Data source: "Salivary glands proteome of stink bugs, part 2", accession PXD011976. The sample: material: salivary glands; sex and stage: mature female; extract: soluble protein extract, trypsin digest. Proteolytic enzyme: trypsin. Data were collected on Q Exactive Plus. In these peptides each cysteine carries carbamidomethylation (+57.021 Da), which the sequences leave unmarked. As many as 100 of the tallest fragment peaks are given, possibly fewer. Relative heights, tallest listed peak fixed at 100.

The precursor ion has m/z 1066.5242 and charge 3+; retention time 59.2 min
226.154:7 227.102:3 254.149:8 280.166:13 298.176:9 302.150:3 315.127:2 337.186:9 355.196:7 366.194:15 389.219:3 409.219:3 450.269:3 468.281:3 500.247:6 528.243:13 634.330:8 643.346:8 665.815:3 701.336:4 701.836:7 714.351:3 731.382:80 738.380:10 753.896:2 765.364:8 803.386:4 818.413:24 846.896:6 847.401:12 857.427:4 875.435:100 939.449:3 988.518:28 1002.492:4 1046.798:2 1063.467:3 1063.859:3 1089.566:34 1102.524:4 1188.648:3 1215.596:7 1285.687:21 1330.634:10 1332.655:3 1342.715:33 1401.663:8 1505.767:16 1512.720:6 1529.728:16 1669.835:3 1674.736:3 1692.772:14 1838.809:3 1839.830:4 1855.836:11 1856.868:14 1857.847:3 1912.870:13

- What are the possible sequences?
  #1 GPFPEPLSNYLDAQYYGPVTLGSPPQSFR (prob. 98%)

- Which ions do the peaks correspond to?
  227.10 int(PE), 254.15 int(GPV), 280.17 int(PLS-H2O), 298.18 int(PLS), 302.15 b3, 315.13 int(DAQ), 355.20 int(GPVT), 366.19 y6 2+, 409.22 y3, 468.28 int(PVTLG), 500.25 a5, 528.24 b5, 634.33 y5, 643.35 y12 2+, 714.35 y6-NH3, 731.38 y6, 738.38 b7, 818.41 y7, 857.43 y8-H2O, 875.44 y8, 939.45 b9, 988.52 y9, 1089.57 y10, 1102.52 b10, 1188.65 y11, 1215.60 b11, 1285.69 y12, 1330.63 b12, 1342.72 y13, 1401.66 b13, 1505.77 y14, 1529.73 b14, 1692.77 b15, 1838.81 b16-NH3, 1855.84 b16, 1912.87 b17

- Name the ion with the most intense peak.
  The identity of the m/z 875.435 peak is y8: the last 8 residues (GSPPQSFR), charge 1+.